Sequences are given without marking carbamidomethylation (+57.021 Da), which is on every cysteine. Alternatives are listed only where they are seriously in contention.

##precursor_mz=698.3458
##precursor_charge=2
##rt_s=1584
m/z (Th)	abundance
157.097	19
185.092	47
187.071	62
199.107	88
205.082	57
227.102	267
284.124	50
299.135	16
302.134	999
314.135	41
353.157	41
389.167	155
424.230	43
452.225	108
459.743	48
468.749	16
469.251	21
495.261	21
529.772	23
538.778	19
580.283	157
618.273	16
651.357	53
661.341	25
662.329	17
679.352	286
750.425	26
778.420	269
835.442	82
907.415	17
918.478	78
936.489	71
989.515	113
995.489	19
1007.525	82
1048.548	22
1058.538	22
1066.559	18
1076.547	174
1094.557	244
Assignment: AGSHVQVVGTASPEG
How sure: 0.99
Elemental formula: C58H94N18O22 | Calculated mass: 1394.6790 Da | Observed mass: 1394.677 Da | Specificity: one end was not made by the enzyme | Residues the ladder does not order: A1-H4, E14-G15
Annotated peaks: {"157.097": "internal VG", "185.092": "internal SP", "187.071": "y2-H2O", "199.107": "internal PE-CO", "205.082": "y2", "227.102": "internal PE", "284.124": "y3-H2O", "302.134": "y3", "314.135": "internal SPE", "353.157": "b4", "389.167": "y4", "424.230": "a5", "452.225": "b5", "459.743": "b10-H2O 2+", "468.749": "b10 2+", "495.261": "b11-H2O 2+", "538.778": "b12-H2O 2+", "580.283": "b6", "618.273": "y7", "651.357": "a7", "661.341": "b7-H2O", "662.329": "b7-NH3", "679.352": "b7", "750.425": "a8", "778.420": "b8", "835.442": "b9", "918.478": "b10-H2O", "936.489": "b10", "989.515": "b11-H2O", "1007.525": "b11", "1066.559": "a12", "1076.547": "b12-H2O", "1094.557": "b12"}

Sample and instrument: The analysed material came from Prevotella intermedia ATCC 25611 = DSM 20706. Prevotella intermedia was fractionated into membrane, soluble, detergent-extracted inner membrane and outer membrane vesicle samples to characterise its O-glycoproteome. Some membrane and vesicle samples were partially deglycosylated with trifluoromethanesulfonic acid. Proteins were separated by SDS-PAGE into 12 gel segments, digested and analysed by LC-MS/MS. Recorded for this sample: strain: ATCC 25611. The proteins were cleaved with trypsin. Recorded on Orbitrap Fusion Lumos.